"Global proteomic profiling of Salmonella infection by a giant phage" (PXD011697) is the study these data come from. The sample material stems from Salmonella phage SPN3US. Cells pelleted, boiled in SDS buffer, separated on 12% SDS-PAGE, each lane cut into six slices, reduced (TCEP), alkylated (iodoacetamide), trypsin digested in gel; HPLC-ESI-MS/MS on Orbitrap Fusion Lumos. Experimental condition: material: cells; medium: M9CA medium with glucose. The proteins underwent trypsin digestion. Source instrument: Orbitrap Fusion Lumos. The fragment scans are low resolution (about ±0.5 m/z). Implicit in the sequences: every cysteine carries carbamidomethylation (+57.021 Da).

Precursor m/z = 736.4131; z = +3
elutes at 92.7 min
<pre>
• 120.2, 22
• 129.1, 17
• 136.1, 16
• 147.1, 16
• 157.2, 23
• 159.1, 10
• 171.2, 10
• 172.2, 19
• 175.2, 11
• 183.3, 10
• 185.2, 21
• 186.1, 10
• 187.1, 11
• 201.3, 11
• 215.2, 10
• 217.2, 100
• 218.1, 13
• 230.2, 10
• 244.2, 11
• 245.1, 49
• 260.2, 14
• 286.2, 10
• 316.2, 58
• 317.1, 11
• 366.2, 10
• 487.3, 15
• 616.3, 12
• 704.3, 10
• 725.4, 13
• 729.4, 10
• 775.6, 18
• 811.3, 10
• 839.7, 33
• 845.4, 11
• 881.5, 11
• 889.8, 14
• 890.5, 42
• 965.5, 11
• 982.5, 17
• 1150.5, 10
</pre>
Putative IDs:
1. MIAITGATGQLGQHVIENLLK (confidence 0.99)
Chemical formula: C97H167N27O29S
Monoisotopic mass: 2206.2144 Da
Error: +1.4 ppm
Precursor neutral mass: 2206.217 Da
Explained peaks: 147.1 [y(1)]; 260.2 [y(2)]; 187.1 [y(3)^2]; 487.3 [y(4)]; 244.2 [y(4)^2]; 616.3 [y(5)]; 729.4 [y(6)]; 725.4 [y(13)^2]; 775.6 [y(14)^2]; 811.3 [y(15)^2]; 839.7 [y(16)^2]; 890.5 [y(17)^2]; 982.5 [y(19)^2]; 245.1 [b(2)]; 316.2 [b(3)]; 215.2 [b(4)^2]; 129.1 [y(1)-H2O]; 217.2 [a(2)]; 881.5 [y(17)-NH3^2 or y(17)-H2O^2]; 965.5 [y(8) or b(19)-H2O^2]